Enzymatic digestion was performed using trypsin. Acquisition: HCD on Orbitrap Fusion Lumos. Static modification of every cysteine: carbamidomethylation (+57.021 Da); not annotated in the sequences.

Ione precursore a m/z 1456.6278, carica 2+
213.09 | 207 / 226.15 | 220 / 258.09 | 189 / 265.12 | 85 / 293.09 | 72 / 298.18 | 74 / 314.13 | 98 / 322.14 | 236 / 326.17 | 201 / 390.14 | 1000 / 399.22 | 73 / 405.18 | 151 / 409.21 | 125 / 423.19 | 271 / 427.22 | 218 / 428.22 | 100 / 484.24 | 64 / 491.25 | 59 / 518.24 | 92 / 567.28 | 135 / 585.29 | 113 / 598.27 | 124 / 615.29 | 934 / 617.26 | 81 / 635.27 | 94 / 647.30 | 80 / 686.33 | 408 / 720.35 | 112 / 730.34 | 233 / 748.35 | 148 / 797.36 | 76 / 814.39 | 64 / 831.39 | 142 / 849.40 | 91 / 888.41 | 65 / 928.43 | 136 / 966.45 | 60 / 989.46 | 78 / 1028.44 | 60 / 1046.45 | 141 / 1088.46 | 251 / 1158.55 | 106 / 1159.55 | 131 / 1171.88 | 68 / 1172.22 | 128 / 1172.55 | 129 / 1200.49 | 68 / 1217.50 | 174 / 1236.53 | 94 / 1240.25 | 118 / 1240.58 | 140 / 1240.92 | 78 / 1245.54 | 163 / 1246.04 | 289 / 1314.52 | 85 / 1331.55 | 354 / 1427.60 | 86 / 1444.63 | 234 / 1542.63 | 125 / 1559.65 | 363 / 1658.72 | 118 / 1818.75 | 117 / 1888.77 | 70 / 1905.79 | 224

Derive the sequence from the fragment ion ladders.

The neutral mass of the precursor (m/z 1456.6278, 2+) is 2911.241 Da.

y series, C-terminal end first, starting from the mass of water plus a proton (19.018):
y2 293.09: +274.07 = a gap (could be C(+57.02) + N, in either order)
y3 390.14: +97.05 = P
y4 518.24: +128.10 = K
y5 615.29: +97.05 = P
y6 686.33: +71.04 = A
y7 814.39: +128.06 = Q
y8 928.43: +114.04 = N
y9 1088.46: +160.03 = C(+57.02)
y10 1217.50: +129.04 = E
y11 1331.55: +114.05 = N
y12 1444.63: +113.08 = L/I
y13 1559.65: +115.02 = D
y14 1658.72: +99.07 = V
y15 1818.75: +160.03 = C(+57.02)
y16 1905.79: +87.04 = S
What remains between the final y ion and the whole peptide (MH+)? 1006.46 = a gap that this step does not resolve

Series: b; read from: N-terminus; start: a proton (1.007):
b(n) 322.14: +321.13 = a gap that this step does not resolve
b(n) 423.19: +101.05 = T
b(n) 635.27: +212.08 = a gap (could be D + P, in either order)
b(n) 748.35: +113.08 = L/I
b(n) 849.40: +101.05 = T

Across the two ladders, b 849.40 to the complement of y 1905.79: 158.07 = a gap (could be A + S, or G + T, in either order)

So far the sequence reads <321.13>T<212.08>LT<158.07>SCVDLNECNQAPKP<274.07>, with masses in place of the unread parts. Leu and Ile weigh the same, so both are written L.

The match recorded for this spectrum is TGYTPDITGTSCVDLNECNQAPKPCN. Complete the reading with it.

The gap of 321.13 is TGY, calculated 321.132.
The gap of 212.08 is PD, calculated 212.080.
The gap of 158.07 is GT, calculated 158.069.
The gap of 274.07 is C[+57.0215]N, calculated 274.074.
Its calculated mass is 2911.242 Da, and the precursor gives 2911.241.

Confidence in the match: 99%
Peak assignments: 213.09 is int(PD) | 226.15 is int(PK) | 258.09 is int(PC) | 265.12 is int(YT) | 293.09 is y2 | 314.13 is int(TPD) | 322.14 is b3 | 326.17 is int(PDI) | 390.14 is y3 | 405.18 is b4-H2O | 423.19 is b4 | 427.22 is int(TPDI) | 484.24 is int(PDITG) | 518.24 is y4 | 585.29 is int(PDITGT) | 598.27 is y5-NH3 | 615.29 is y5 | 617.26 is b6-H2O | 635.27 is b6 | 686.33 is y6 | 720.35 is a7 | 730.34 is b7-H2O | 748.35 is b7 | 797.36 is y7-NH3 | 814.39 is y7 | 831.39 is b8-H2O | 849.40 is b8 | 888.41 is b9-H2O | 928.43 is y8 | 989.46 is b10-H2O | 1088.46 is y9 | 1217.50 is y10 | 1245.54 is y22++ | 1246.04 is y22++ isotope | 1314.52 is y11-NH3 | 1331.55 is y11 | 1427.60 is y12-NH3 | 1444.63 is y12 | 1542.63 is y13-NH3 | 1559.65 is y13 | 1658.72 is y14 | 1818.75 is y15 | 1888.77 is y16-NH3 | 1905.79 is y16